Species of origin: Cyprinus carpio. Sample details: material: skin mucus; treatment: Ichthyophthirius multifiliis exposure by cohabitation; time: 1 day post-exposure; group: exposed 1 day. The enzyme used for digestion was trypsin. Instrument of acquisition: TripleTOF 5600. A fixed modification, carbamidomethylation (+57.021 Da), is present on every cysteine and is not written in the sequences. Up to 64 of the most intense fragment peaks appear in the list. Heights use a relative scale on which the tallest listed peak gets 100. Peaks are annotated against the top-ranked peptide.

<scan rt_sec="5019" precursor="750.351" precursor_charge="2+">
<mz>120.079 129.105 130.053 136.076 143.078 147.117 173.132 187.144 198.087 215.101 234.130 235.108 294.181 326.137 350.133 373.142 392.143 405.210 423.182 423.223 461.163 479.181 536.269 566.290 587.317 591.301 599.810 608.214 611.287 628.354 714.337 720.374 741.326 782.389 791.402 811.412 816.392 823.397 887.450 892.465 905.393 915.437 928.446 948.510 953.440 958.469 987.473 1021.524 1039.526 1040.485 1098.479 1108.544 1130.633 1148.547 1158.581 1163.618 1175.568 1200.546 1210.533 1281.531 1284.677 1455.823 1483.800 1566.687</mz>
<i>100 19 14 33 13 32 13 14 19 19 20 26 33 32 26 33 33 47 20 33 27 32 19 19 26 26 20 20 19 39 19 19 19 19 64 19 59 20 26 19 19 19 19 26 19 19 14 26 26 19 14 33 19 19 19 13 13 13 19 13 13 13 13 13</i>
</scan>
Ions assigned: 294.181 = y2 +FK, 423.223 = y3 +E, 892.465 = y7, 1021.524 = y8 +E, 1108.544 = y9 +S, 392.143 = b3 +(ac)-SDF, 479.181 = b4 +S, 608.214 = b5 +E, 405.210 = y3-18, 461.163 = b4-18, 350.133 = internal DFS, 120.079 = imm. F
Call: (ac)-SDFSEDQILEFK
Confidence: 0.90
Formula: C67H98N14O25
Cleavages seen: 5 of 11
Measured neutral mass: 1498.687 Da
Residues the ladder does not order: S1-F3, D6-L9, F11-K12